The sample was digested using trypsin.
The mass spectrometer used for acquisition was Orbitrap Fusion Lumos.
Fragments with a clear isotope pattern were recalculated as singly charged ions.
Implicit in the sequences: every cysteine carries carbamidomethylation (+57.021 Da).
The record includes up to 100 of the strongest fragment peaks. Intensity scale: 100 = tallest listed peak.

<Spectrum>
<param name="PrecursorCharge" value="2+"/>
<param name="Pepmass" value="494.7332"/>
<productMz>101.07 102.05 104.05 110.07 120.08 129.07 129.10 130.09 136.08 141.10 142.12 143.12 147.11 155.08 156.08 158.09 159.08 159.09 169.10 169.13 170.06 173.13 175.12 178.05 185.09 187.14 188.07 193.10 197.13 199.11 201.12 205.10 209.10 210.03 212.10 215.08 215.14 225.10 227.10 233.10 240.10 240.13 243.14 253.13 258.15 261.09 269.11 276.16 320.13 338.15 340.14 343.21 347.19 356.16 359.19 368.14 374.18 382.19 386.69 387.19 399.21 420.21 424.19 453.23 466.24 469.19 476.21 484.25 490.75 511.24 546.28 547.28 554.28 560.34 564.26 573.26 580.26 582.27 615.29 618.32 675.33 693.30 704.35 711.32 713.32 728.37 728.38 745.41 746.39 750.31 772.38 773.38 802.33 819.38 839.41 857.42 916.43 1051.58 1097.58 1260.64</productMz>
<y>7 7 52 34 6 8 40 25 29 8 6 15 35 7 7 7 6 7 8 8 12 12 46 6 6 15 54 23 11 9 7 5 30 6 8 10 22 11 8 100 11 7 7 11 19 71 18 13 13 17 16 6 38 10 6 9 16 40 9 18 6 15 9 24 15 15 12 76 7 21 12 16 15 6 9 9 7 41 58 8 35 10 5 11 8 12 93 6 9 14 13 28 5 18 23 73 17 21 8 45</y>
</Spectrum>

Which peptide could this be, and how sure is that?
1. MELMHAEK, probability 0.99

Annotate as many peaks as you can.
* 233.10 = a2
* 728.38 = y6
* 484.25 = y4
* 857.42 = y7
* 261.09 = b2
* 615.29 = y5
* 104.05 = immonium M
* 382.19 = int(LMH)
* 129.10 = y1-H2O
* 347.19 = y3
* 147.11 = y1
* 110.07 = immonium H
* 209.10 = int(HA)
* 130.09 = y1-NH3
* 453.23 = int(LMHA)
* 839.41 = y7-H2O
* 215.14 = int(EL-CO)
* 511.24 = int(ELMH)
* 258.15 = y2-H2O
* 269.11 = int(MH)
* 338.15 = int(HAE)
* 374.18 = b3
* 340.14 = int(MHA)
* 420.21 = y7-H2O²⁺
* 469.19 = int(MHAE)
* 466.24 = y4-H2O
* 276.16 = y2
* 320.13 = int(HAE-H2O)
* 713.32 = b6
* 243.14 = int(EL)
* 102.05 = immonium E